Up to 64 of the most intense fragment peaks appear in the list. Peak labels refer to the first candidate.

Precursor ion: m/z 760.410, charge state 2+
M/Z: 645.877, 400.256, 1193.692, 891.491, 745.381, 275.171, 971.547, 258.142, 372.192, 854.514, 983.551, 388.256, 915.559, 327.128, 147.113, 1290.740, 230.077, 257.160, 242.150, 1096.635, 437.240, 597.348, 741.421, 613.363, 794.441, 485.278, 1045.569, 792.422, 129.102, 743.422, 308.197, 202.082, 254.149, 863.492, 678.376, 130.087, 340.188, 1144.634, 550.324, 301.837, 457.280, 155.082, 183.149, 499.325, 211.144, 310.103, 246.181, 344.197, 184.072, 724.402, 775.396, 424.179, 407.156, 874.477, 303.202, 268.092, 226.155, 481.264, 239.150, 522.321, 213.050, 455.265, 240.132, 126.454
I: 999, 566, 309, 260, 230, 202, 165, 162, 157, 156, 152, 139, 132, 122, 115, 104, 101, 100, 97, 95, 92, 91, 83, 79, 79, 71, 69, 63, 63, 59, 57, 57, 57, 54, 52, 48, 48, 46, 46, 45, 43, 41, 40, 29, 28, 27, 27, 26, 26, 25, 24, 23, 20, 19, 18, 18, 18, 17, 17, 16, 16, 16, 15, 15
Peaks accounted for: 147.113 is y1; 246.181 is y2; 303.202 is y3; 400.256 is y4; 499.325 is y5; 613.363 is y6; 741.421 is y7; 854.514 is y8; 983.551 is y9; 1096.635 is y10; 1193.692 is y11; 597.348 is y11^2; 1290.740 is y12; 645.877 is y12^2; 230.077 is b2; 327.128 is b3; 424.179 is b4; 129.102 is y1-H2O; 130.087 is y1-NH3; 724.402 is y7-NH3; 213.050 is b2-NH3; 310.103 is b3-NH3; 407.156 is b4-NH3; 202.082 is a2; 155.082 is internal-PG; 183.149 is internal-PL-CO; 211.144 is internal-PL; 242.150 is internal-LQ; 254.149 is internal-VPG; 308.197 is internal-PPL; 340.188 is internal-PLE; 437.240 is internal-PPLE; 455.265 is internal-LQNV; 550.324 is internal-PPLEL
Best hit: NDPPLELQNVPGVK
Chance of being right: 99%
Molecular formula: C67H110N18O22; Intensity explained: 62%; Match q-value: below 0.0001; Protein: Arp2/3 complex 34 kDa subunit (SMACR_00432, A0A8S8ZUI1); Precursor neutral mass: 1518.805 Da; Residues whose order the peaks leave open: N1-D2

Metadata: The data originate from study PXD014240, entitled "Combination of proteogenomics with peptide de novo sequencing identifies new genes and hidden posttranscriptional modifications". Sample: Sordaria macrospora. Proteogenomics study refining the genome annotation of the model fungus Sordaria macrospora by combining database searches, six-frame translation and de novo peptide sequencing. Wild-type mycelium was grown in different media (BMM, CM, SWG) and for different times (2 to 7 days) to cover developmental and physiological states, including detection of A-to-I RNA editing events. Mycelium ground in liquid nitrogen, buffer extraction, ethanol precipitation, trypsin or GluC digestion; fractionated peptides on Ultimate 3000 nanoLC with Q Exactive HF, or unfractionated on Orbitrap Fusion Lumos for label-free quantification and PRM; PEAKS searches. Recorded for this sample: strain: R19027 (wild type); genotype: wild type; genome: PRJNA391581; material: mycelium; time: 7 days; medium: BMM liquid medium; method: trypsin digestion, pH 8. Digestion was done with trypsin.